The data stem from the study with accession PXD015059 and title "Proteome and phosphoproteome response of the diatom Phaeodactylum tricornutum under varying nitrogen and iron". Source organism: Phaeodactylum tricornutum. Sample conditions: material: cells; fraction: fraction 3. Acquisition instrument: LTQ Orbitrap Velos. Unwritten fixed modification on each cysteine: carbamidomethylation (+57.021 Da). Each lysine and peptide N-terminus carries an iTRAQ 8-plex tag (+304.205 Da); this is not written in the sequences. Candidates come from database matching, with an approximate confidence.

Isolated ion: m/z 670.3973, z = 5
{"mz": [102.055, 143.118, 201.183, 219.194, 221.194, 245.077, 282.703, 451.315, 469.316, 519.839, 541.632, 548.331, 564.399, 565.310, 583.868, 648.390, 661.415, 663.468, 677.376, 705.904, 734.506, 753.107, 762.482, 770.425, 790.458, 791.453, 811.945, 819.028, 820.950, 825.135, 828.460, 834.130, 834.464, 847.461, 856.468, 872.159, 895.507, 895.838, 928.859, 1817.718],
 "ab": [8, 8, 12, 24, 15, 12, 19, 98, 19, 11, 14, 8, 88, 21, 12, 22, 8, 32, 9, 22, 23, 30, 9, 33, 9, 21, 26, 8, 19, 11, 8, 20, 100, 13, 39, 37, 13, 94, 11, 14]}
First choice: SKLTQEDETALKDEIAVLK - very strong, 99%
Molecular formula: C120[13C]28H255N35[15N]4O46
Precursor error: -4.0 ppm
Explained intensity: 84%
Neutral mass: 3346.950 Da
Peak labels: imm(E) 102.055 | int ED 245.077 | y2++ 282.703 | y1+ 451.315 | b3++ 469.316 | b4++ 519.839 | int KD 548.331 | y2+ 564.399 | b5++ 583.868 | b6++ 648.390 | int LKD 661.415 | y3+ 663.468 | int KDE 677.376 | b7++ 705.904 | y4+ 734.506 | b12+++ 753.107 | y8++ 762.482 | b8++ 770.425 | int LKDE 790.458 | b13+++ 791.453 | b9-H2O++ 811.945 | y9++ 819.028 | b9++ 820.950 | b14+++ 834.464 | b10-H2O++ 847.461 | b10++ 856.468 | b15+++ 872.159 | b16+++ 895.838 | b17+++ 928.859